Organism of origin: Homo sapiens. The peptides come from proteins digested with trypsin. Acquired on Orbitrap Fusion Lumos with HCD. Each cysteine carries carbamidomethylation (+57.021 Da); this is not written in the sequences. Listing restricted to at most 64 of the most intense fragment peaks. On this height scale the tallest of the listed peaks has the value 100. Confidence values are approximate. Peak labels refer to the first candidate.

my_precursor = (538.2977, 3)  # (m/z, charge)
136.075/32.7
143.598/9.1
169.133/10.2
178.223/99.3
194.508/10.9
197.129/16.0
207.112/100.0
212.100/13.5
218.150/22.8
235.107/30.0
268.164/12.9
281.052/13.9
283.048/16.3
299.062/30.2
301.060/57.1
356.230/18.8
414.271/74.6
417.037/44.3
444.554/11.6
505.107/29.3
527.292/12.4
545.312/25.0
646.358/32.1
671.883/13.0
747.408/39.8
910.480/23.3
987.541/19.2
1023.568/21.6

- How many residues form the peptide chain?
  The peptide has 13 residues.

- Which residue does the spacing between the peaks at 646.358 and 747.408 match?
  The residue mass of threonine (T) is 101.048, which matches the gap of 101.050.

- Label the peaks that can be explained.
  218.150 y2
414.271 y4
545.312 y5
646.358 y6
747.408 y7
910.480 y8
1023.568 y9
235.107 b2
207.112 a2
169.133 int(PV-CO)
197.129 int(PV)
268.164 int(PVA)
356.230 int(LK[GG])
136.075 imm. Y

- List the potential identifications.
  SFLK[GG]LYTTMPVAK
Chance of being right: 0.99

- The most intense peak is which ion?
  It is a2 at m/z 207.112: the first 2 residues (SF), charge 1+, minus CO.